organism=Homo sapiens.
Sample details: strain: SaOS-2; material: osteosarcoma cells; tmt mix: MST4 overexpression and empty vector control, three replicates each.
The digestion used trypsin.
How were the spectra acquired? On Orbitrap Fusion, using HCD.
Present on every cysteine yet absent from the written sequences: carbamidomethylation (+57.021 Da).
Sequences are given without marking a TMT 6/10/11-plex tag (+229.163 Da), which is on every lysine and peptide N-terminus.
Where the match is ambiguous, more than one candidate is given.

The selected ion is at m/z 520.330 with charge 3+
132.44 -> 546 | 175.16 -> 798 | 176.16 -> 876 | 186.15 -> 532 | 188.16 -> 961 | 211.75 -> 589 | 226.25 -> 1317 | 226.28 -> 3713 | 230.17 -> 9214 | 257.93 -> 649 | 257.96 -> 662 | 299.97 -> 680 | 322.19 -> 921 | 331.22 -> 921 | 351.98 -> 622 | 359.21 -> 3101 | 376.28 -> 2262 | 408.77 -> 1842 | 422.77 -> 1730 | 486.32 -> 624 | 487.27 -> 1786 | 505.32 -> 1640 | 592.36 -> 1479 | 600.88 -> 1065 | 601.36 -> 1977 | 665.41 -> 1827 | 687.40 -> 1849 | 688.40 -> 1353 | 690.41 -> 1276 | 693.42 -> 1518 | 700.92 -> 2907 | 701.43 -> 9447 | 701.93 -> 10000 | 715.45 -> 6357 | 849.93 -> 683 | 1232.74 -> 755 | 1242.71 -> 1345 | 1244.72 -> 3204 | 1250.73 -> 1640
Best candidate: EQKPLEK
Conf.: 0.95
PTMs: only the fixed ones
Elemental formula: C62[13C]12H126N13[15N]3O19
Monoisotopic mass: 1557.9699 Da
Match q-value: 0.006
Source protein: Serum response factor-binding protein 1 (SRFBP1, Q8NEF9)
Position in protein: 306-312
Taxon: Homo sapiens
Precursor neutral mass: 1557.968 Da
Annotation: 376.28 [y1], 505.32 [y2], 715.45 [y4], 600.88 [y6^2], 359.21 [b1], 487.27 [b2], 422.77 [b3^2], 592.36 [b6^2], 601.36 [y3-NH3], 331.22 [a1], 230.17 [intact tag]